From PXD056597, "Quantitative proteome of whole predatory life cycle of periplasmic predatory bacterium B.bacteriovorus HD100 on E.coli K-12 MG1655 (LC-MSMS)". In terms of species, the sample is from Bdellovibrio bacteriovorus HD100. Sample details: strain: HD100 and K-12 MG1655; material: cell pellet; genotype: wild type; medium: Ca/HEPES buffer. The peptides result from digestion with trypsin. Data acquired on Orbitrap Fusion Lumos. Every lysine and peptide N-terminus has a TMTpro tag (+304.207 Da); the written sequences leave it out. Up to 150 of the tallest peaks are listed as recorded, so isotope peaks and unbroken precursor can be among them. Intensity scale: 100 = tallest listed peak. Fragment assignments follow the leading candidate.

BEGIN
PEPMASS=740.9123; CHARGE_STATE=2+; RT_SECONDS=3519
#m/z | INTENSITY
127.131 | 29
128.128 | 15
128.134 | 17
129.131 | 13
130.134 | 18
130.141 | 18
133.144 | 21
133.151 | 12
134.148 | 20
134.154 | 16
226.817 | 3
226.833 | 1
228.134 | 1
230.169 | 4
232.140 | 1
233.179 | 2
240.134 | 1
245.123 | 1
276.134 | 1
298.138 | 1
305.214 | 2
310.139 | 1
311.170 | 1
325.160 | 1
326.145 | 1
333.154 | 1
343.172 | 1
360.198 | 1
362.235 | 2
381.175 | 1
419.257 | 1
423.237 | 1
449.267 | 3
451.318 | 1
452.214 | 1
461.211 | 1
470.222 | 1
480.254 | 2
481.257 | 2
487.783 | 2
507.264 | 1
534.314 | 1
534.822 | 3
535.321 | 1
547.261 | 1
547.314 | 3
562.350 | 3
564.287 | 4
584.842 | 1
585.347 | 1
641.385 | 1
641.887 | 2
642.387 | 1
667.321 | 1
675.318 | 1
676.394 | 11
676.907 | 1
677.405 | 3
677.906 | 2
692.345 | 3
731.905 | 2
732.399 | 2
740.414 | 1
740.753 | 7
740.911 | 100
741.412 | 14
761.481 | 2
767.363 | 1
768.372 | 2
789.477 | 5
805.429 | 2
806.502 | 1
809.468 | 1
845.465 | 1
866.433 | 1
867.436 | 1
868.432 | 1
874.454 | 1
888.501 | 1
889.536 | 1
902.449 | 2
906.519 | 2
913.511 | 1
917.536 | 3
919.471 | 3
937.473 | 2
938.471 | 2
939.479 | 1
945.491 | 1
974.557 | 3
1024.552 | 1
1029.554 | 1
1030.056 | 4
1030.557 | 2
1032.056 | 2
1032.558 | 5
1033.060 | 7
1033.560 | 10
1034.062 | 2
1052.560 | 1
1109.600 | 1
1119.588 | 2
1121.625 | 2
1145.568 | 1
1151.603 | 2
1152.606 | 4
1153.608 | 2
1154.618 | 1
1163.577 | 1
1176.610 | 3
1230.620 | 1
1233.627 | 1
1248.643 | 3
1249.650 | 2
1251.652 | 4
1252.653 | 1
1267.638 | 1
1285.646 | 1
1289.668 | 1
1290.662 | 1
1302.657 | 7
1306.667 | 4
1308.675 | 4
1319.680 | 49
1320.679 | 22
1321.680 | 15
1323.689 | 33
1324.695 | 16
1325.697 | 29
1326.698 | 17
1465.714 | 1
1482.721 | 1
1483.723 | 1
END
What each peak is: 127.13 reporter ion, 128.13 reporter ion, 128.13 reporter ion, 129.13 reporter ion, 130.13 reporter ion, 130.14 reporter ion, 133.14 reporter ion, 133.15 reporter ion, 134.15 reporter ion, 134.15 reporter ion, 232.14 y2, 305.21 whole tag, 333.15 internal QGF, 343.17 y3-NH3, 360.20 y3, 362.24 b1, 449.27 b2, 461.21 internal QGFQ, 507.26 y4, 547.26 y5-NH3, 562.35 b3, 564.29 y5, 675.32 y6-NH3, 676.39 b4, 692.35 y6, 731.91 prec-H2O²⁺, 732.40 prec-NH3²⁺, 740.91 prec²⁺, 741.41 prec²⁺ iso1, 761.48 a5, 789.48 b5, 805.43 y7, 889.54 a6, 902.45 y8-NH3, 917.54 b6, 919.47 y8, 974.56 b7, 1032.56 y9, 1119.59 y10, 1121.63 b8, 1289.67 b10-NH3, 1290.66 b10-NH3 iso1
Candidate: GSLNIQGFQGR 0.99
Mods: only the fixed ones | Calculated monoisotopic mass: 1479.8119 Da | Precursor error: -1.2 ppm | Cleavages seen: 9 of 10 | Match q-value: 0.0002 | From protein: DUF4097 domain-containing protein (Bd2093, Q6MLC0) | Residues: 231-241 | Precursor neutral mass: 1479.810 Da
Probable co-eluting peptide: KTNDTLAVTGEAFSR/3 at m/z 740.08, with 480.25 y4, 767.36 y7, 866.43 y8, 937.47 y9, 1151.60 y11